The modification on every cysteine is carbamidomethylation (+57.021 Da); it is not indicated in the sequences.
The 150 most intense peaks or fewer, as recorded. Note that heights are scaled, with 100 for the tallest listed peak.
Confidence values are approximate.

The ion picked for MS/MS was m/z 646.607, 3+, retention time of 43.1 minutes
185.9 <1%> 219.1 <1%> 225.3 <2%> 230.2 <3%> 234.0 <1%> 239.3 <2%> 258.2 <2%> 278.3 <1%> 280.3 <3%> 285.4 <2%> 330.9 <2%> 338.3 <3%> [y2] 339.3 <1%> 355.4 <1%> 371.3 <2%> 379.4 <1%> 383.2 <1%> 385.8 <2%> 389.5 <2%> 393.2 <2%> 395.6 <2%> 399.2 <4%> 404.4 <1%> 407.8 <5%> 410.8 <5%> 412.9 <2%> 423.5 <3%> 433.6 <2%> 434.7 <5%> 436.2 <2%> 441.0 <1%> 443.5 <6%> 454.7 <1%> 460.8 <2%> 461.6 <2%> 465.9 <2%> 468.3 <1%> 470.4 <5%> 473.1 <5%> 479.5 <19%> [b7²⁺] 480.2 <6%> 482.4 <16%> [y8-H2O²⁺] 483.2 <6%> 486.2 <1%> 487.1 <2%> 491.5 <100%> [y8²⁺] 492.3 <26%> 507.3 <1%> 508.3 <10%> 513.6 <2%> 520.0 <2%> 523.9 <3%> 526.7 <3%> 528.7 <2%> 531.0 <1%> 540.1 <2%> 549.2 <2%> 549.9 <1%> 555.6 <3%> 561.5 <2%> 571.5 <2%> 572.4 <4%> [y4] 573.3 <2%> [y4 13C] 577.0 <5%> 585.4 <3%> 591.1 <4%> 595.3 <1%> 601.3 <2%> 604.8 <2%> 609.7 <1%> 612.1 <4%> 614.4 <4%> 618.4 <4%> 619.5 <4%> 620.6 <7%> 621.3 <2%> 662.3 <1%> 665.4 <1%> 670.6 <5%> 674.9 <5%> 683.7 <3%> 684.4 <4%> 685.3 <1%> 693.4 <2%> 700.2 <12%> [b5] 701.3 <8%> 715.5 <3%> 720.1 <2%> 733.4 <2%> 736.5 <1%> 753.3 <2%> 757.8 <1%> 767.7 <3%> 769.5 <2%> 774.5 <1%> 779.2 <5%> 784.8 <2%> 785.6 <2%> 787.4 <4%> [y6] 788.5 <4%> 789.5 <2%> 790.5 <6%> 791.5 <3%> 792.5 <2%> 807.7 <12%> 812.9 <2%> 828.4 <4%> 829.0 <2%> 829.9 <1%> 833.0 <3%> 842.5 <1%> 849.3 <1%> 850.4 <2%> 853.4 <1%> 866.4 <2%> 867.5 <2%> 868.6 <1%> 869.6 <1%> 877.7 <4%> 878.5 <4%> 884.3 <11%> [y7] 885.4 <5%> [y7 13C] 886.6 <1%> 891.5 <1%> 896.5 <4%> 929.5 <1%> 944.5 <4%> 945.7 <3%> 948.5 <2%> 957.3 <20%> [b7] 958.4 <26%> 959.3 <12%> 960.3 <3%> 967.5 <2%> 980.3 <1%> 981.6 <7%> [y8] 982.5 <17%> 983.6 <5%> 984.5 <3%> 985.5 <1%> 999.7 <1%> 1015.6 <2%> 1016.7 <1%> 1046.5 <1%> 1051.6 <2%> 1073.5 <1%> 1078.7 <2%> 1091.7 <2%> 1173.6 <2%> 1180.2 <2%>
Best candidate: CDHWTPCPPNTYAYR, 99%
Modifications: only the fixed ones
Elemental formula: C85H116N24O25S2
Calculated mass: 1936.7985 Da
Matched intensity: 32%
Cleavages seen: 6 of 14
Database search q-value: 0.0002
Neutral mass: 1936.799 Da

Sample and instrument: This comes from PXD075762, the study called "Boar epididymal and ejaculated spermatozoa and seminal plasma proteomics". Sample from Sus scrofa domesticus. Conditions of this sample: strain: Pietrain; material: epididymal spermatozoa; health: mature fertile; fraction: gel band 15; extract: SDS extraction, SDS-PAGE in-gel tryptic digest. The sample was digested using trypsin. Fragment spectra were generated by CID and measured on LTQ Orbitrap Velos. The fragment scans are low resolution (about ±0.5 m/z).